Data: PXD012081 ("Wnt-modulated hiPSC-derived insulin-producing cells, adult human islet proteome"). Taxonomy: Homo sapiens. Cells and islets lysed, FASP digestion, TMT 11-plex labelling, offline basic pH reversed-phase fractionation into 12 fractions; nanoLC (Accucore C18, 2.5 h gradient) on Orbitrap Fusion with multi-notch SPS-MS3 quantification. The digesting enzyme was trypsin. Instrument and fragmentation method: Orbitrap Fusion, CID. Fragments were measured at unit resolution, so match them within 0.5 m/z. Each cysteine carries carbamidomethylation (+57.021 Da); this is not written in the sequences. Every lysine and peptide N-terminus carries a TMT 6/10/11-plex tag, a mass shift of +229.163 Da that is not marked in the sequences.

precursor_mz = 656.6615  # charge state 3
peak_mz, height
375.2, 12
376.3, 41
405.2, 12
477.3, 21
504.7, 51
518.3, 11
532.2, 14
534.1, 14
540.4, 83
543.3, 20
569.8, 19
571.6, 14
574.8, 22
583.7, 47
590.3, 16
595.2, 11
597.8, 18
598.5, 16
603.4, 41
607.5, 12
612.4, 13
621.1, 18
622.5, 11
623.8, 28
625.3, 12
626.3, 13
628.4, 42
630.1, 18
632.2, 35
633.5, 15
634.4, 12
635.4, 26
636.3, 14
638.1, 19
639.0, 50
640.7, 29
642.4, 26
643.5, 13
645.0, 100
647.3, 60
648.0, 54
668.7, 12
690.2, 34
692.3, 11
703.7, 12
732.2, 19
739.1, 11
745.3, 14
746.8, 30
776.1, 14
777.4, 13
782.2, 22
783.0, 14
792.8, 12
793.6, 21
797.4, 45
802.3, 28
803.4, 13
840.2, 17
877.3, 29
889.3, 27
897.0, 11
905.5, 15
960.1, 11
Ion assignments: 405.2 (y3) | 518.3 (y4) | 632.2 (y5) | 745.3 (y6) | 802.3 (y7) | 889.3 (y8) | 639.0 (y12 2+) | 692.3 (b4) | 877.3 (b6) | 540.4 (b8 2+) | 583.7 (b9 2+) | 612.4 (b10 2+) | 668.7 (b11 2+) | 603.4 (b10-H2O 2+) | 803.4 (y7 13C)
Top hit: ISDFGQMASGLNIDDR 0.90
Theoretical neutral mass: 1966.9621 Da; Mass error: +0.3 ppm; Intensity explained: 28%; Bonds covered: 8 of 15; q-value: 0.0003; From protein: Microtubule-associated protein 2 (MAP2, P11137); Position in protein: 1050-1065; Taxon: Homo sapiens; Measured neutral mass: 1966.963 Da; Order taken from the database: I1-F4, G5-Q6, M7-A8, D14-R16